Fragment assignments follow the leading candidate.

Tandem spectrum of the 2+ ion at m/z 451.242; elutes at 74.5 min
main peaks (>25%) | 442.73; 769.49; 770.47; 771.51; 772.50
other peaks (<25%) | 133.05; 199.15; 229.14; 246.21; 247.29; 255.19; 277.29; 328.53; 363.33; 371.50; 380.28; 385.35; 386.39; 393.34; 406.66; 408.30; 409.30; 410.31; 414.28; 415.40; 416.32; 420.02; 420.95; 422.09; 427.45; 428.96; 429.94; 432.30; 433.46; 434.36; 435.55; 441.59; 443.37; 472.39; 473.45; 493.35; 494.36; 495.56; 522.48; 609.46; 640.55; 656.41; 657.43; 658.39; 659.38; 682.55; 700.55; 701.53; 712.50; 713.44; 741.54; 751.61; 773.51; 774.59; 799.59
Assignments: 769.49 (b6); 770.47 (b6 iso1); 442.73 (precursor-18^2+); 656.41 (b5); 133.05 (y1); 246.21 (y2); 657.43 (b5 iso1); 493.35 (b4); 409.30 (y3); 385.35 (b6^2+); 380.28 (b3); 522.48 (y4); 494.36 (b4 iso1); 229.14 (y2-17); 410.31 (y3 iso1)
Peptide matches:
1. LEHLYLN	95%
Elemental formula: C42H64N10O12
Calculated mass: 900.4705 Da
Matched intensity: 52%
Cleavages seen: 4 of 6
Order not fixed by the main ion series: L1-H3

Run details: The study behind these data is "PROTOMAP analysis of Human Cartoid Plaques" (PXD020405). Sample: Homo sapiens. The peptides come from proteins digested with trypsin. Fragmentation technique: CID. Low-resolution MS/MS; allow 0.5 m/z on fragment masses.